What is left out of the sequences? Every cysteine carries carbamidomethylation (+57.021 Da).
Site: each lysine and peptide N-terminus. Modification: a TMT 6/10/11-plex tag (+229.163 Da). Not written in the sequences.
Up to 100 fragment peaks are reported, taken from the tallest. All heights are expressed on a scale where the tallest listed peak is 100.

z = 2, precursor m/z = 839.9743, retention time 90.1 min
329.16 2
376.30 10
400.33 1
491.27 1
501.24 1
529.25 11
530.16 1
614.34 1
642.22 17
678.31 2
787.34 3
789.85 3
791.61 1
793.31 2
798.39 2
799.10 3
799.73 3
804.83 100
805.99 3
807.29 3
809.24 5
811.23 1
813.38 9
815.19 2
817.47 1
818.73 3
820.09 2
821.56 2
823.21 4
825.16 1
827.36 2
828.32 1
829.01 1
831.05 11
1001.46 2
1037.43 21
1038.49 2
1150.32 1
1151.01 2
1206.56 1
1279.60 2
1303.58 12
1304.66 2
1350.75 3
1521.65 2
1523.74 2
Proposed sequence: VAEIPFN(deam)STNK
Posterior probability: 0.90
Other candidates: VAEIPFNSTN(deam)K (prob. 0.10)
Modifications: deamidation on N7 | Intensity explained: 37% | Bonds covered: 5 of 10 | Measured neutral mass: 1677.934 Da
Fragment assignments (top candidate): 1037.43 y7 | 642.22 b4 | 1303.58 b10 | 529.25 b3 | 831.05 precursor-H2O++ | 376.30 y1 | 1350.75 y10 | 678.31 y4 | 1038.49 y7 13C | 1304.66 b10 13C | 1001.46 b7 | 329.16 b1 | 501.24 a3 | 530.16 b3 13C

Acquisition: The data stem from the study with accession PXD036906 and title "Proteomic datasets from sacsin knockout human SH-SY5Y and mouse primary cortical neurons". The material is from Mus musculus. The digestion used trypsin. The fragments were produced by CID. MS2 resolution: low (0.5 m/z tolerance).